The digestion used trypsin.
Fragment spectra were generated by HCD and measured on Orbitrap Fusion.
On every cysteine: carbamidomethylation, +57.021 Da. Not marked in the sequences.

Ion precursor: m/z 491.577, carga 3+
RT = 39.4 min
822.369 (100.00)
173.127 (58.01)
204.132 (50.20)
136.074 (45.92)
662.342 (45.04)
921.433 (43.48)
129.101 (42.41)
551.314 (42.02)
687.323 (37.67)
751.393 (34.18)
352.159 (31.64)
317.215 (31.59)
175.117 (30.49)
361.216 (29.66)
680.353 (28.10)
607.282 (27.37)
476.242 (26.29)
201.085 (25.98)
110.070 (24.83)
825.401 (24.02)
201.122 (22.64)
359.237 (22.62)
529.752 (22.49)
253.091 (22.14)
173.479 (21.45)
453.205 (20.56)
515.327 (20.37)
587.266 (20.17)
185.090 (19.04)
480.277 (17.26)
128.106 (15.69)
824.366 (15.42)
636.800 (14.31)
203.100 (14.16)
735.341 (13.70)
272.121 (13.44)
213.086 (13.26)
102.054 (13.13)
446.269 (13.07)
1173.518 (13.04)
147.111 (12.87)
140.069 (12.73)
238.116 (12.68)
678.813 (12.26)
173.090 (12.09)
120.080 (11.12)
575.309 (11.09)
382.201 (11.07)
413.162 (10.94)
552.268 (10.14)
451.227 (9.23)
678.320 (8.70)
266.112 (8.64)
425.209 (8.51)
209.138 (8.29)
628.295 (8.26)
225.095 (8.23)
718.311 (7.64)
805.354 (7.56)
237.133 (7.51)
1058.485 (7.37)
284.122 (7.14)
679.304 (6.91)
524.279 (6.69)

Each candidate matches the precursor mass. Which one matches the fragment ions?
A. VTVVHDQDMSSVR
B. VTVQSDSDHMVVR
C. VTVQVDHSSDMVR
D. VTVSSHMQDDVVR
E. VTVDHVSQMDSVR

The answer is E.

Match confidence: 99%
Fragment assignments: 175.117 y1, 361.216 y3, 476.242 y4, 607.282 y5, 735.341 y6, 822.369 y7, 921.433 y8, 1058.485 y9, 529.752 y9^2, 1173.518 y10, 587.266 y10^2, 636.800 y11^2, 687.323 y12^2, 201.122 b2, 552.268 b5, 718.311 y6-NH3, 805.354 y7-NH3, 678.320 y12-H2O^2, 678.813 y12-NH3^2, 425.209 b8-NH3^2, 173.127 a2, 524.279 a5, 209.138 int HV-CO, 225.095 int DH-CO, 237.133 int HV, 253.091 int DH, 352.159 int VDH, 451.227 int VDHV, 453.205 int TVDH, 110.070 imm H